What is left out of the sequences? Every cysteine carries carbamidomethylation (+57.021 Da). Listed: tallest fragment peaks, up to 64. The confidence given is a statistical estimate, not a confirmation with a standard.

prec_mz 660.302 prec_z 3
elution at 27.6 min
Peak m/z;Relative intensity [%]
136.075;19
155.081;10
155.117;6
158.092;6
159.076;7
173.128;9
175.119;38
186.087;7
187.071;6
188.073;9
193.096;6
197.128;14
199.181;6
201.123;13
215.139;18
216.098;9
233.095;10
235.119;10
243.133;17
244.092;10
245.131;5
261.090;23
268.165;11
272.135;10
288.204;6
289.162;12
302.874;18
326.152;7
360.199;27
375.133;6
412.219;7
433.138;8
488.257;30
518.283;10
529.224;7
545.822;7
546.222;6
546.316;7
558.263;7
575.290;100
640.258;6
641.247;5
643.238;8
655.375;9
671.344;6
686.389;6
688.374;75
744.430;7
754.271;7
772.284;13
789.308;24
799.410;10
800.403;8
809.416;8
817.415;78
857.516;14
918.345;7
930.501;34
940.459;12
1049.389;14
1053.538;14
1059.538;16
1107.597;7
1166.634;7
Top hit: MEGDLNEMEIQ[Deamidated]LSQANR
Certainty: almost certain
Chemical formula: C79H131N23O32S2
Theoretical neutral mass: 1977.8772 Da
Explained intensity: 70%
Bonds covered: 13 of 16
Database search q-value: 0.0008
Precursor neutral mass: 1977.884 Da
Order not fixed by the main ion series: M1-E2, G3-D4, N6-E7
Ions assigned: y1 +R 175.12; y2 +N 289.16; y3 +A 360.20; y4 +Q 488.26; y5 +S 575.29; y6 +L 688.37; y7 +Q[Deamidated] 817.42; y8 +I 930.50; y9 +E 1059.54; b2 +ME 261.09; b4 +GD 433.14; b5 +L 546.22; b7 +NE 789.31; b9 +ME 1049.39; y1-NH3 158.09; y2-NH3 272.14; y5-NH3 558.26; y6-NH3 671.34; y7-H2O 799.41; b6-NH3 643.24; b7-NH3 772.28; a2 233.10; internal-EG-CO 159.08; internal-LS-CO 173.13; internal-AN 186.09; internal-EG 187.07; internal-LS 201.12; internal-EI-CO 215.14; internal-SQ 216.10; internal-EI 243.13; internal-NE 244.09; internal-NEM 375.13

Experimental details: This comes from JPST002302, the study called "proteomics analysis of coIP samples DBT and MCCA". This one is from Mus musculus. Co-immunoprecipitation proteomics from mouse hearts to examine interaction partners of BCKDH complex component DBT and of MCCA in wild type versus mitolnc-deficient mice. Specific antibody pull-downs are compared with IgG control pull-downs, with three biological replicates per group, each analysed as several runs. Experimental condition: treatment: IgG control pull-down. Proteolytic enzyme: trypsin. Which instrument and fragmentation? Q Exactive and HCD.